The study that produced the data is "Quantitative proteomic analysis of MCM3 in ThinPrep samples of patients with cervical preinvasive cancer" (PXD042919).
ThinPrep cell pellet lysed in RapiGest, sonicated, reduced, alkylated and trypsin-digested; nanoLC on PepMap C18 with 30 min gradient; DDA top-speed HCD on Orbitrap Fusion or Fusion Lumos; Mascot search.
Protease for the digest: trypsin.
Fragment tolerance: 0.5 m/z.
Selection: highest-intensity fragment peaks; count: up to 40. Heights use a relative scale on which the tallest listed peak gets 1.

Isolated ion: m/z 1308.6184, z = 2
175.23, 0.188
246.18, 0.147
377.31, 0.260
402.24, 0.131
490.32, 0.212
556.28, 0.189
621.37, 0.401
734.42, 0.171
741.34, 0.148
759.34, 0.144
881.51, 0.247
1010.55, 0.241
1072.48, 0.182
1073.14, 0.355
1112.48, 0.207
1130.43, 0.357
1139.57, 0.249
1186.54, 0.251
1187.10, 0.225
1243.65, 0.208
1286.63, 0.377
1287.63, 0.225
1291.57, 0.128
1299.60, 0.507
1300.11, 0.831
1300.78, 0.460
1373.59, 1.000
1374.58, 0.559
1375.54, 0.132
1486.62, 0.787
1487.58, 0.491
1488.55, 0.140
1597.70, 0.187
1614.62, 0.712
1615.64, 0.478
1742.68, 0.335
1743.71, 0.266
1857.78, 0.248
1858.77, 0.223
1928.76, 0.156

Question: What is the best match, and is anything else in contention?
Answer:
1. EDLDTNADKQLSFEEFIMLMAR (99%)

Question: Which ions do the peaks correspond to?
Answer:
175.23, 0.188 y_1
246.18, 0.147 y_2
377.31, 0.260 y_3
402.24, 0.131 ?
490.32, 0.212 y_4
556.28, 0.189 b_5-H2O
621.37, 0.401 y_5
734.42, 0.171 y_6
741.34, 0.148 b_7-H2O
759.34, 0.144 b_7
881.51, 0.247 y_7
1010.55, 0.241 y_8
1072.48, 0.182 y_18(2+)
1073.14, 0.355 ?
1112.48, 0.207 b_10-H2O
1130.43, 0.357 b_10
1139.57, 0.249 y_9
1186.54, 0.251 y_20(2+) or b_20(2+)
1187.10, 0.225 ?
1243.65, 0.208 b_11
1286.63, 0.377 y_10
1287.63, 0.225 y_10 iso1
1291.57, 0.128 ?
1299.60, 0.507 precursor-H2O(2+)
1300.11, 0.831 ?
1300.78, 0.460 ?
1373.59, 1.000 y_11
1374.58, 0.559 y_11 iso1
1375.54, 0.132 ?
1486.62, 0.787 y_12
1487.58, 0.491 y_12 iso1
1488.55, 0.140 ?
1597.70, 0.187 y_13-NH3
1614.62, 0.712 y_13
1615.64, 0.478 y_13 iso1
1742.68, 0.335 y_14
1743.71, 0.266 y_14 iso1
1857.78, 0.248 y_15
1858.77, 0.223 y_15 iso1
1928.76, 0.156 y_16

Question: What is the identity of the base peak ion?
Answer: m/z 1373.59 is assigned as y_11, that is, the last 11 residues (SFEEFIMLMAR), charge 1+.

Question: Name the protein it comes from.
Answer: Protein S100-A9 (S100A9, P06702), residues 64 to 85.

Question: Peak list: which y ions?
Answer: y1, y2, y3, y4, y5, y6, y7, y8, y9, y10, y11, y12, y13, y14, y15, y16 and y18.

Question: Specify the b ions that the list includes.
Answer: b7, b10 and b11.